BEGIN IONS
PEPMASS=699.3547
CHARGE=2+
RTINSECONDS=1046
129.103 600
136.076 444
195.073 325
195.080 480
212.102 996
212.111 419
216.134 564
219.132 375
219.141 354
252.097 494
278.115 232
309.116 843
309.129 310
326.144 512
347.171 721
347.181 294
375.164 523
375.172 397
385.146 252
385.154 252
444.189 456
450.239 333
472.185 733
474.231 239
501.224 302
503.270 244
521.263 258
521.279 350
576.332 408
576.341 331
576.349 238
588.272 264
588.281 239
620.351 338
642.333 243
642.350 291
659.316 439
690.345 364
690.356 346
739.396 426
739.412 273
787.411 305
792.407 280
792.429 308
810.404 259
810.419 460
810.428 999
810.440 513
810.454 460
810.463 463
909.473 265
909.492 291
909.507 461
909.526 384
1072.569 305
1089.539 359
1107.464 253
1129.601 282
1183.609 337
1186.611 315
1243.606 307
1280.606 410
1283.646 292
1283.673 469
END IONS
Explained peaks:
* 219.13 = y2
* 576.33 = y6
* 739.40 = y7
* 810.44 = y8
* 909.51 = y9
* 1072.57 = y10
* 1129.60 = y11
* 1186.61 = y12
* 1283.67 = y13
* 642.33 = y13²⁺
* 212.10 = b2
* 326.14 = b4
* 588.28 = b6
* 659.32 = b7
* 1280.61 = b13
* 792.43 = y8-H2O
* 195.07 = b2-NH3
* 252.10 = b3-NH3
* 309.12 = b4-NH3
* 472.19 = b5-NH3
* 690.36 = parent-H2O²⁺
* 278.12 = int GGY
* 375.16 = int PGGY
* 136.08 = imm(Y)
ID: NPGGYVAYSKAATV
How sure: 99%
Other possibilities: none found
Error: -2.7 ppm
Bond coverage: 10 of 13
Measured neutral mass: 1396.695 Da

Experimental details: Sample source (organism): Homo sapiens. Recorded for this sample: run type: fraction series; strain: IHW09043; material: HLA-homozygous B lymphoblastoid cells; medium: RPMI with 15% fetal bovine serum and sodium pyruvate; extract: HLA-DQ-bound peptides (SPVL3 antibody affinity eluate); fraction: RP-HPLC fraction 19. Digestion protocol: none (no protease). Note that the instrument was TripleTOF 5600.